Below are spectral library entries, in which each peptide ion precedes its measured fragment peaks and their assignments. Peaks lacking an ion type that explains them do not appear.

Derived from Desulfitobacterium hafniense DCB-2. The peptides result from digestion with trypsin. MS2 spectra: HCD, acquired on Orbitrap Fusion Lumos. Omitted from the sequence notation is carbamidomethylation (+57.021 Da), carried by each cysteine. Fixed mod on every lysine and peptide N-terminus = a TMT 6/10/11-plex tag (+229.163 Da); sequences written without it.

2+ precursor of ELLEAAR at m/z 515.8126
102.056 : 7% [imm(E)] | 112.088 : 5% [imm(R-NH3)] | 115.088 : 7% [internal-AA-CO]
143.083 : 3% [internal-AA] | 157.110 : 2% [y1-H2O] | 158.094 : 26% [y1-NH3]
173.094 : 2% [internal-EA-CO] | 175.121 : 76% [y1] | 199.182 : 4% [internal-LL-CO]
201.089 : 6% [internal-EA] | 215.141 : 3% [internal-LE-CO] | 227.178 : 6% [internal-LL]
229.132 : 19% [y2-NH3] | 230.172 : 32% [intact tag] | 243.136 : 8% [internal-LE]
246.159 : 6% [y2] | 272.127 : 2% [internal-EAA] | 300.170 : 11% [y3-NH3]
314.174 : 8% [internal-LEA] | 317.196 : 41% [y3] | 331.221 : 17% [a1]
356.222 : 5% [internal-LLE] | 359.217 : 40% [b1] | 385.212 : 2% [internal-LEAA]
427.259 : 4% [internal-LLEA] | 429.214 : 4% [y4-NH3] | 444.307 : 10% [a2]
446.240 : 8% [y4] | 472.302 : 55% [b2] | 506.809 : 5% [prec-H2O 2+]
542.299 : 2% [y5-NH3] | 557.392 : 8% [a3] | 559.325 : 13% [y5]
585.387 : 57% [b3] | 655.383 : 2% [y6-NH3] | 672.410 : 36% [y6]
686.435 : 13% [a4] | 714.430 : 100% [b4] | 757.473 : 6% [a5]
767.457 : 2% [b5-H2O] | 785.468 : 49% [b5] | 828.510 : 3% [a6]
856.506 : 9% [b6]
Probability correct: 0.99